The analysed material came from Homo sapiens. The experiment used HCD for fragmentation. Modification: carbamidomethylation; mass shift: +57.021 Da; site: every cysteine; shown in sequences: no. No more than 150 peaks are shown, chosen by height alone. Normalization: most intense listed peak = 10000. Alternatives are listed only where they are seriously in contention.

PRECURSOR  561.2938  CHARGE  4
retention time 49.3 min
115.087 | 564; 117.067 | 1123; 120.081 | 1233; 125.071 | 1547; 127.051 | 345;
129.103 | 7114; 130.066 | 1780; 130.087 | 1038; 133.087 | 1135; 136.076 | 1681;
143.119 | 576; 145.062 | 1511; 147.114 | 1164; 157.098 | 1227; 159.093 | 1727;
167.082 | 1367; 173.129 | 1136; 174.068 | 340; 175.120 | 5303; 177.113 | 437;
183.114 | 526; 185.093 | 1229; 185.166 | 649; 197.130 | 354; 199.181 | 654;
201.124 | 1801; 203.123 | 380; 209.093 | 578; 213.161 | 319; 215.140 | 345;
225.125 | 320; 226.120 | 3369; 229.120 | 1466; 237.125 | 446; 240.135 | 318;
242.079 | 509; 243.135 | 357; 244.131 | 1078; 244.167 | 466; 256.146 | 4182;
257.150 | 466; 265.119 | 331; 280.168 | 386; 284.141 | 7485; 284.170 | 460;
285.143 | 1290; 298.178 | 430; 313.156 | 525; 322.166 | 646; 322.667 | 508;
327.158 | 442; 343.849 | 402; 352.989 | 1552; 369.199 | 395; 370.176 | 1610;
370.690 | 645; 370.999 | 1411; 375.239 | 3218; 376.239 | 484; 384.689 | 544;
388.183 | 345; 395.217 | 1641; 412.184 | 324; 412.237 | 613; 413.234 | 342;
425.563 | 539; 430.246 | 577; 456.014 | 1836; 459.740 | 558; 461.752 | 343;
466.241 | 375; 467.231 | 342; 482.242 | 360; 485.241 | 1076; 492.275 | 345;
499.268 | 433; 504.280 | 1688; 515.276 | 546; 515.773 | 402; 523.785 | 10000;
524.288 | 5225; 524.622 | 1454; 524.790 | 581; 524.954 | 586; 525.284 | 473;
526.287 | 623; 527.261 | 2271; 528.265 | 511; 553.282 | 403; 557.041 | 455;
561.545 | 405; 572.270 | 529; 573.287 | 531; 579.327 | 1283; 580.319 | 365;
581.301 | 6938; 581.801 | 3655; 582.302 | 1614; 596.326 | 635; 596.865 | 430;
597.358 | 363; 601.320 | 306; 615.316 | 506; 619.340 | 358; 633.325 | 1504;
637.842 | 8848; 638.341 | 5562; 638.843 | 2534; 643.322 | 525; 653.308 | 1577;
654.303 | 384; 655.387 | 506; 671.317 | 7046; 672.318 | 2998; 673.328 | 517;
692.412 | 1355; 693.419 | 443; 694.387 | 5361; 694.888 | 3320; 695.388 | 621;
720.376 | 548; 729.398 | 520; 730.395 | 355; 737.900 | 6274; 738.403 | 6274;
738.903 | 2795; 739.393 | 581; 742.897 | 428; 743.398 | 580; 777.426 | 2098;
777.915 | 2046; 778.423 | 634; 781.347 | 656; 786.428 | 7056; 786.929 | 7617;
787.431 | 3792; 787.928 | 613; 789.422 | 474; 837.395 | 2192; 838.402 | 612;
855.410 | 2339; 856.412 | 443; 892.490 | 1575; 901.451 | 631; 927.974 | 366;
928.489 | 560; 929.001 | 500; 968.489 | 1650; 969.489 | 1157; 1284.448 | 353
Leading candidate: GSDKPWPSLLDKEREESLR (confidence 99%)
Calculated mass: 2241.1390 Da; Precursor error: +3.2 ppm; Matched intensity: 75%; Backbone bonds with an ion: 15 of 18; Taxon: Homo sapiens; Precursor neutral mass: 2241.146 Da; Residues the ladder does not order: G1-S2, D3-K4, S17-L18
Explained peaks:
y1: 175.120
y3: 375.239
y4: 504.280
y5: 633.325
y6: 789.422
y6^2: 395.217
y7^2: 459.740
y8^2: 523.785
y9^2: 581.301
y10^2: 637.842
y10^3: 425.563
y11^2: 694.387
y12^2: 737.900
y12^3: 492.275
y13^2: 786.428
y17^4: 525.284
b2: 145.062
b4: 388.183
b5: 485.241
b6: 671.317
b7^2: 384.689
b8: 855.410
b9: 968.489
y4-17^2: 244.131
y5-18: 615.316
y7-17: 901.451
y8-17^2: 515.276
y12-17^2: 729.398
y13-18^2: 777.426
y13-17^2: 777.915
b2-18: 127.051
b3-18: 242.079
b4-18: 370.176
b5-18: 467.231
b6-18: 653.308
b6-18^2: 327.158
b8-18: 837.395
a2: 117.067
a6: 643.322
precursor-17^4: 557.041
PS-28 internal: 157.098
PS-18 internal: 167.082
SL-28 internal: 173.129
SL-18 internal: 183.114
PS internal: 185.093
SL internal: 201.124
LD internal: 229.120
PW-28 internal: 256.146
PSL-18 internal: 280.168
PW internal: 284.141
PSL internal: 298.178
KPW internal: 412.237
PSLLD internal: 526.287
DKPW internal: 527.261
imm W: 159.093
PW-28 internal+i: 257.150
PW internal+i: 285.143
y3+i: 376.239
y8-17^2+i: 515.773
y8^2+i: 524.288
y8^2+2i: 524.790
DKPW internal+i: 528.265
y9^2+i: 581.801
y9^2+2i: 582.302
y10^2+i: 638.341
y10^2+2i: 638.843
b6+i: 672.318
y11^2+i: 694.888
y11^2+2i: 695.388
y12^2+i: 738.403
y12^2+2i: 738.903
y13-17^2+i: 778.423
y13^2+i: 786.929
y13^2+2i: 787.431
y13^2+3i: 787.928
b8-18+i: 838.402
b8+i: 856.412
b9+i: 969.489